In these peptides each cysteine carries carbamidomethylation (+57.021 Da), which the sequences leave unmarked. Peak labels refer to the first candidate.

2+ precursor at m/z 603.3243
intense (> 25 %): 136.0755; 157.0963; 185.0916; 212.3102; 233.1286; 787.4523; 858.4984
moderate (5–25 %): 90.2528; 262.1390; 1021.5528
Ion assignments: 262.1390 -> y2 +DK | 787.4523 -> y7 | 858.4984 -> y8 +A | 1021.5528 -> y9 +Y | 185.0916 -> b2 +SP | 157.0963 -> a2 | 136.0755 -> imm. Y
ID: SPYAALDLLDK
Confidence: 0.90
Modifications: none
Chemical formula: C55H88N12O18
Error: +0.1 ppm
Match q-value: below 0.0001
Precursor neutral mass: 1204.634 Da
Residues the ladder does not order: S1-P2, A5-L9, D10-K11

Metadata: Sample source (organism): Microbacterium sp. Cleavage enzyme: trypsin. Spectra were acquired on Q Exactive HF.